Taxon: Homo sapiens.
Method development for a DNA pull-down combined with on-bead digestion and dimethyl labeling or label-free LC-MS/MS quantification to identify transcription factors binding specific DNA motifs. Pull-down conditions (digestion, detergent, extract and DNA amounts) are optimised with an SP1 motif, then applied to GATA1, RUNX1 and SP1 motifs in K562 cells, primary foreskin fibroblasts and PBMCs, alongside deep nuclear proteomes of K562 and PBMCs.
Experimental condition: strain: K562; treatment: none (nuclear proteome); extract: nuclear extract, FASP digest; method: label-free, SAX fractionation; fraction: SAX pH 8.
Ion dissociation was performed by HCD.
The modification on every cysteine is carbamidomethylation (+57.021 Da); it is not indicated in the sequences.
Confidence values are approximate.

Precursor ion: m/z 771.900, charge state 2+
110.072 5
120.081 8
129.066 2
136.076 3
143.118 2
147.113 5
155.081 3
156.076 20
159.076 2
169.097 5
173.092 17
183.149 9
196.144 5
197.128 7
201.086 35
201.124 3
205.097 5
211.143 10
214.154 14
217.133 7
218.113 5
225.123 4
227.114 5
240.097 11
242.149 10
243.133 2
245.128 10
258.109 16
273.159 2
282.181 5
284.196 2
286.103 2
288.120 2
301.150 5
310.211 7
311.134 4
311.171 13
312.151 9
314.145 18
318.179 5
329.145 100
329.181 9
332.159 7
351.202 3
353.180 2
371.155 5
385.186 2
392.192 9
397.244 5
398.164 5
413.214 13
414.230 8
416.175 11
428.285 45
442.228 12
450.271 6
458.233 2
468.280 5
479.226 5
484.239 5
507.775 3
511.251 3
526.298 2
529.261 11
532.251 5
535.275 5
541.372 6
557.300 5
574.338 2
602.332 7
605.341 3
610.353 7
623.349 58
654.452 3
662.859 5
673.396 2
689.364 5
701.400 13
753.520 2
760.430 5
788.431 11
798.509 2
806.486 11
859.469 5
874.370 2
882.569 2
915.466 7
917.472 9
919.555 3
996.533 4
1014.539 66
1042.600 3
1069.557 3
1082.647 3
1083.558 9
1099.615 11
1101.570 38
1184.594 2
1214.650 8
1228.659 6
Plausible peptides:
1. AEQISPFFPLVSAH - high
Chemical formula: C73H107N17O20
Calculated mass: 1541.7878 Da
Intensity explained: 67%
Precursor neutral mass: 1541.785 Da
Interpreted peaks: {"b3": 329.145, "y9": 1014.539, "y6": 623.349, "y10": 1101.570, "b2": 201.086, "y1": 156.076, "y3": 314.145, "a2": 173.092, "EQ internal": 258.109, "QI-CO internal": 214.154, "PFFPLV internal": 701.400, "QIS-H2O internal": 311.171, "y4": 413.214, "b4": 442.228, "EQ-H2O internal": 240.097, "b5": 529.261, "PL internal": 211.143, "QI internal": 242.149, "PF internal": 245.128, "QIS internal": 329.181, "PL-CO internal": 183.149, "y10-H2O": 1083.558, "y11": 1214.650, "F immonium": 120.081, "SPF internal": 332.159, "PLV internal": 310.211, "PF-CO internal": 217.133, "PFFPL internal": 602.332, "PLVSA internal": 468.280, "y12-H2O^2": 662.859, "y2": 227.114, "SPFF internal": 479.226, "PLVS internal": 397.244, "H immonium": 110.072, "a3": 301.150, "b3-H2O": 311.134, "y9-H2O": 996.533, "y9^2": 507.775, "b5-H2O": 511.251, "IS internal": 201.124, "y6-H2O": 605.341, "SA internal": 159.076, "y5": 526.298}